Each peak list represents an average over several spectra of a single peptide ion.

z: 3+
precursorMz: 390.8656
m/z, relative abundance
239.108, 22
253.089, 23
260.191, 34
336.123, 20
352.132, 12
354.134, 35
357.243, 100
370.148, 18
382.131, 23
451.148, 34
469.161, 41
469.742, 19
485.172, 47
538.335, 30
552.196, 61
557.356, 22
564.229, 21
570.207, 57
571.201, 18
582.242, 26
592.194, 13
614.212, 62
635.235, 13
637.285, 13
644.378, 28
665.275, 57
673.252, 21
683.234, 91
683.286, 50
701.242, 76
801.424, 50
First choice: MTHDESLPLK
Match confidence: secure, 99%
Elemental formula: C50H83N13O17S; Calculated monoisotopic mass: 1169.5751 Da; Backbone bonds with an ion: 7 of 9; Residues whose order the peaks leave open: M1-T2, L9-K10
Fragment assignments: 239.108 -> internal-TH, 253.089 -> internal-HD, 260.191 -> y2, 336.123 -> internal-THD-18, 354.134 -> internal-THD, 357.243 -> y3, 370.148 -> b3, 382.131 -> internal-HDE, 469.161 -> internal-HDES, 469.742 -> y8^2, 485.172 -> b4, 557.356 -> y5, 614.212 -> b5, 673.252 -> a6, 683.234 -> b6-18, 701.242 -> b6, 801.424 -> y7

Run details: The sample analysed here came from Zea mays. Fragmentation | CID.